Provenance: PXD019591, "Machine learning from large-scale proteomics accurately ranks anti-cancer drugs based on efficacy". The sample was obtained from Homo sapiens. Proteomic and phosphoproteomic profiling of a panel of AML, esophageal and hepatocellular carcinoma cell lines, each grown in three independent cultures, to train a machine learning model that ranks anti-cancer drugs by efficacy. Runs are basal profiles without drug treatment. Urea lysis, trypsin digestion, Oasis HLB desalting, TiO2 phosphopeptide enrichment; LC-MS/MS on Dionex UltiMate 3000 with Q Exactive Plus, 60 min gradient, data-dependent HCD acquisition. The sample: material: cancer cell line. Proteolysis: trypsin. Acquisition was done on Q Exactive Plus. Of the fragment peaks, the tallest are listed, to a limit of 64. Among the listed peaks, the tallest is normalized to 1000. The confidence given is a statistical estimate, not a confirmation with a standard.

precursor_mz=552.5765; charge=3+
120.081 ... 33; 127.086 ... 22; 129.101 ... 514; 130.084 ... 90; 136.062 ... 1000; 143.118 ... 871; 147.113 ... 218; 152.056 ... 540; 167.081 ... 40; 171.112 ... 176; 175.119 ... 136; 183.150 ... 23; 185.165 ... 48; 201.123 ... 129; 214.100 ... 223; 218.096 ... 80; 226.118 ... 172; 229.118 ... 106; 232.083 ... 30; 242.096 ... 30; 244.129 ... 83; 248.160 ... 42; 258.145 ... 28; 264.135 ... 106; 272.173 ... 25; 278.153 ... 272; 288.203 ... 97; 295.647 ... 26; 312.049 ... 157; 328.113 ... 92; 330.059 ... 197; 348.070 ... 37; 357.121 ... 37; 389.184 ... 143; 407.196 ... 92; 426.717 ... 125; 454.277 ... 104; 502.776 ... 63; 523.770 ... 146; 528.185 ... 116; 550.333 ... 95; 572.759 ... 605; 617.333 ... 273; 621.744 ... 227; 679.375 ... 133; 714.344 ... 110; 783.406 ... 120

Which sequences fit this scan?
AVDKPPS[+79.9663]PS[+79.9663]PIEMK (firm)

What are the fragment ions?
* 129.101 = y1-H2O
* 130.084 = y1-NH3
* 143.118 = a2
* 147.113 = y1
* 171.112 = b2
* 258.145 = a3
* 278.153 = y2
* 389.184 = y3-H2O
* 407.196 = y3
* 572.759 = y10-H3PO4++
* 617.333 = y5
* 621.744 = y10++
* 783.406 = y7-H3PO4

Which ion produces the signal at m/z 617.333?
m/z 617.333 is identified as y5, representing the last 5 residues (PIEMK), charge 1+.

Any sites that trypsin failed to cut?
Zero missed sites.

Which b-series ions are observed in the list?
b2.

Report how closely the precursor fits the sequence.
By calculation the m/z is 552.5766, which means an error of -0.1 ppm.